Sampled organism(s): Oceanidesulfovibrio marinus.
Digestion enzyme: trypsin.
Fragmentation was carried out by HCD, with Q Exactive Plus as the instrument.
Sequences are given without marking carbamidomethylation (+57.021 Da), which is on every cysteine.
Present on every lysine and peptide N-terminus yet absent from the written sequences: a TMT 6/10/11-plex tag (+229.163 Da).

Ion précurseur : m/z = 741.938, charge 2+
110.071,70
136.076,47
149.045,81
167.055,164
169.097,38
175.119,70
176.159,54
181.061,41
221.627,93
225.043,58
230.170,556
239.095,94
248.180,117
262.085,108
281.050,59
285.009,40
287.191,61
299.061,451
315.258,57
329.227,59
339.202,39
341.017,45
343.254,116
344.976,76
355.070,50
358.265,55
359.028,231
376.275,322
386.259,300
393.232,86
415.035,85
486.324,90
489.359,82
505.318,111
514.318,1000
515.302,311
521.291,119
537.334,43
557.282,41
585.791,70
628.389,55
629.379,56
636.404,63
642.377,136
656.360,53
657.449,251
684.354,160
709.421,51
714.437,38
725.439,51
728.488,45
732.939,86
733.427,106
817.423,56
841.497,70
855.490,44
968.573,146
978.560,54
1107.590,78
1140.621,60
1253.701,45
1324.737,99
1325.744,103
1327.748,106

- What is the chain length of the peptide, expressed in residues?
  9 residues.

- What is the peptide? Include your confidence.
  LGDLNVHEK 0.99

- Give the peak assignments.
  imm. H at 110.071, whole tag at 230.170, a1 at 315.258, b1 at 343.254, y1-18 at 358.265, y1 at 376.275, y2 at 505.318, b3 at 515.302, b4 at 628.389, y3 at 642.377, precursor-18^2 at 732.939, precursor-17^2 at 733.427, b6 at 841.497, y5 at 855.490, y6 at 968.573, b7 at 978.560, b8 at 1107.590, y8 at 1140.621
Likely co-fragmented peptide: GHLVGM[+15.9949]TGDGVNDAPALK (3+), giving y2 at 489.359, b3 at 537.334, b4 at 636.404, y4 at 657.449, y5 at 728.488